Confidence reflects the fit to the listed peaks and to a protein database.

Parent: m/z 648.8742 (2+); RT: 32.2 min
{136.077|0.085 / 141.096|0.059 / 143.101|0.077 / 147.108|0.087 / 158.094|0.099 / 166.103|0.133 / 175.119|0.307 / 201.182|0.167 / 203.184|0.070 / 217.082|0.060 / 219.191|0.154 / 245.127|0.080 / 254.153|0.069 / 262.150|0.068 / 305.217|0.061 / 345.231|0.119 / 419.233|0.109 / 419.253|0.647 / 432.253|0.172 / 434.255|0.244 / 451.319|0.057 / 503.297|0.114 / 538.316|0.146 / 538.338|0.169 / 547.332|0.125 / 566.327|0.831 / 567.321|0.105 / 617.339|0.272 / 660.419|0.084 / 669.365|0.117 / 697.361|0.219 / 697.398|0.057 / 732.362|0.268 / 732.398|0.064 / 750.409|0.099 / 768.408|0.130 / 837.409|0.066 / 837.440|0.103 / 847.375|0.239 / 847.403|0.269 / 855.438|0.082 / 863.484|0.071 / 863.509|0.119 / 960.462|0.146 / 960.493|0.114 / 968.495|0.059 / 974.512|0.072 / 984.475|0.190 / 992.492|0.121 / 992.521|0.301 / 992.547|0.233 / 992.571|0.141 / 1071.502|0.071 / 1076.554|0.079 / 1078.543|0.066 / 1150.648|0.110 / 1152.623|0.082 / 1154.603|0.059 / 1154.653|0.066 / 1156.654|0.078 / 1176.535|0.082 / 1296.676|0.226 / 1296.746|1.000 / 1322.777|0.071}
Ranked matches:
  [iTRAQ8plex]-ELLYEGLR - 0.98
Elemental formula: C52[13C]7H97N14[15N]O17; Calculated monoisotopic mass: 1295.7392 Da; Error: -4.1 ppm; Cleavages seen: 5 of 7; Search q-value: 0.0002; From protein: Sidekick cell adhesion molecule 2 (SDK2, A0ABI8AIH6); Protein's organism: Felis catus; Order taken from the database: Y4-E5, G6-L7
Ion assignments: y1 175.12; y3 345.23; y6 750.41; y7 863.51; y7(2+) 432.25; b1 434.26; b2 547.33; b3 660.42; y1-NH3 158.09; y6-H2O 732.40; prec 1296.75; Imm-Y 136.08
Apparently also in the isolation window: [iTRAQ8plex]-NFMASELDDNAGLSR, charge 3, m/z 648.65; its peaks: y2 262.15; y5 503.30; b2 566.33; y6 617.34; b3 697.36; y7 732.36; b5 855.44; b6 984.48

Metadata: The sample was taken from Felis catus. Sample conditions: time: 7 days post-infection. The digesting enzyme was trypsin. Acquired on TripleTOF 5600.